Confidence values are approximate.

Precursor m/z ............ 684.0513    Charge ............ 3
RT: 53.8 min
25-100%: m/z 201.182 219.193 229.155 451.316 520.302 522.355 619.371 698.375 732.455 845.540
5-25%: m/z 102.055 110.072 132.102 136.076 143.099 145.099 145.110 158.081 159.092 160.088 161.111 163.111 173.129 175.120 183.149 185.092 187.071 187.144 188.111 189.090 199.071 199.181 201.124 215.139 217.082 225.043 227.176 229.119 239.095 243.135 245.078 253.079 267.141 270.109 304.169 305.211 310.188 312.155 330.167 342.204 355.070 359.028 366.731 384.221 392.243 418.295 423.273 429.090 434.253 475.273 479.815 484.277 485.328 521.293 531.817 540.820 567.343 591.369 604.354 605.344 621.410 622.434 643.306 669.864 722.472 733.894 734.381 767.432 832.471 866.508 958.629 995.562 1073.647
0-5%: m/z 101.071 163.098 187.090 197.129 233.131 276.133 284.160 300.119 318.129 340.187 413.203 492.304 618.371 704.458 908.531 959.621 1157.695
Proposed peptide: [iTRAQ8plex]-LPDHVTLEEGAILEPL - 99%
Modifications: an iTRAQ 8-plex tag on the N-terminus
Chemical formula: C86[13C]7H152N21[15N]O29
Precursor mass error: +1.0 ppm
Share of listed intensity explained: 24%
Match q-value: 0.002
Precursor neutral mass: 2049.132 Da
Termini: one end was not made by the enzyme
Order taken from the database: P2-H4, I12-E14
Ion assignments:
- 132.102: y1
- 229.155: y2
- 418.295: b1
- 767.432: b4
- 384.221: b4²⁺
- 866.508: b5
- 484.277: b6²⁺
- 540.820: b7²⁺
- 605.344: b8²⁺
- 669.864: b9²⁺
- 698.375: b10²⁺
- 733.894: b11²⁺
- 340.187: y3-H2O
- 475.273: b6-H2O²⁺
- 531.817: b7-H2O²⁺
- 102.055: imm E
- 110.072: imm H
- 305.211: whole tag

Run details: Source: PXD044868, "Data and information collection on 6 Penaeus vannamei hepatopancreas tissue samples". Species of origin: Penaeus vannamei. Experimental condition: material: hepatopancreas; treatment: white spot syndrome virus infection; time: 12 h post infection. Proteins were proteolysed with trypsin. Instrument: Q Exactive HF.